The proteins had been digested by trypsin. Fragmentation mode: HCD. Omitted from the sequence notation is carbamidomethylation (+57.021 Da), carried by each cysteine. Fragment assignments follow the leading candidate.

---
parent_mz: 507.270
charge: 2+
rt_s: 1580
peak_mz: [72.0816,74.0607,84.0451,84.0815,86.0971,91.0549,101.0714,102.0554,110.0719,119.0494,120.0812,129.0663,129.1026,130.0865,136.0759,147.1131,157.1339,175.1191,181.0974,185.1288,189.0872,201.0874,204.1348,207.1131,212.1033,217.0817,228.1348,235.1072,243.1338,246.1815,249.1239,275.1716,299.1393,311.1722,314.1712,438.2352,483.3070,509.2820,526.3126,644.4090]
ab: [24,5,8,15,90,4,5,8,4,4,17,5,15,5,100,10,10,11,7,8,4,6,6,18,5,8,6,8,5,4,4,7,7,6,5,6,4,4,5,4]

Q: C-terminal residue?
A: Lysine (K)

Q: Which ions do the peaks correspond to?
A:
- Y immonium, 136.0759
- L/I immonium, 86.0971
- V immonium, 72.0816
- a2, 207.1131
- y1-H2O, 129.1026
- K-NH3 immonium, 84.0815
- y1, 147.1131
- E-H2O immonium, 84.0451
- b2, 235.1072
- E immonium, 102.0554
- y3, 275.1716
- y2, 204.1348
- y4, 438.2352
- AE internal, 201.0874
- EL internal, 243.1338
- AEL internal, 314.1712
- AG internal, 129.0663
- y1-NH3, 130.0865
- AG-CO internal, 101.0714

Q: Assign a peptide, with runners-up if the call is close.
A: YAELVYAGK
Probability: 99%

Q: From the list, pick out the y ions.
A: y1, y2, y3 and y4.